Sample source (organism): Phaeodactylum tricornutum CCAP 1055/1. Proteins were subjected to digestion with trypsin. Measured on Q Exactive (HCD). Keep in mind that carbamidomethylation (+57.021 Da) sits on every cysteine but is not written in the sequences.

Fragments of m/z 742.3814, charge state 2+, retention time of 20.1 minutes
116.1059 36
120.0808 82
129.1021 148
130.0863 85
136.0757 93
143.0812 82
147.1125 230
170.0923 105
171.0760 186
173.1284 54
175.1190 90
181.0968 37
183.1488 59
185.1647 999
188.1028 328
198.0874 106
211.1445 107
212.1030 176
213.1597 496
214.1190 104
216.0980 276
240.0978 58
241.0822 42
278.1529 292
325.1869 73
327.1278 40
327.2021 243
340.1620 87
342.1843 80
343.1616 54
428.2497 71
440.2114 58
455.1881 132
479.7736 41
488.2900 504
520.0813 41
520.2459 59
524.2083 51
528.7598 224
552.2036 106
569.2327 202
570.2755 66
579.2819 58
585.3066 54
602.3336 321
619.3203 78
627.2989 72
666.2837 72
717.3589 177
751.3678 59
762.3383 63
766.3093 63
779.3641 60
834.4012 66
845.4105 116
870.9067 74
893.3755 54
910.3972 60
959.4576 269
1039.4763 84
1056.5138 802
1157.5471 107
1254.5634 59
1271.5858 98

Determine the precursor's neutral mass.
M = (m/z − 1.00728) × 2 = 1482.748 Da.

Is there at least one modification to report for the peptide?
No, there is none to report.

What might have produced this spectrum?
LVNTPNQDNPLMK [0.99]

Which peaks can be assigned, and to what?
y1-H2O 129.1021, y1-NH3 130.0863, y1 147.1125, internal PL-CO 183.1488, a2 185.1647, internal NT-CO 188.1028, internal NT-H2O 198.0874, internal PL 211.1445, internal PN 212.1030, b2 213.1597, internal VN 214.1190, internal NT 216.0980, y2 278.1529, internal NPL 325.1869, internal DNP 327.1278, b3 327.2021, internal PNQ 340.1620, internal PLM 342.1843, b4 428.2497, internal DNPL 440.2114, internal PNQD 455.1881, y4 488.2900, y9-NH3²⁺ 520.2459, y9²⁺ 528.7598, internal PNQDN 569.2327, y10-H2O²⁺ 570.2755, y10²⁺ 579.2819, y5-NH3 585.3066, y5 602.3336, y11-H2O²⁺ 627.2989, internal PNQDNP 666.2837, y6 717.3589, y7 845.4105, y8 959.4576, y9-NH3 1039.4763, y9 1056.5138

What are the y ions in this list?
y1, y2, y4, y5, y6, y7, y8, y9 and y10.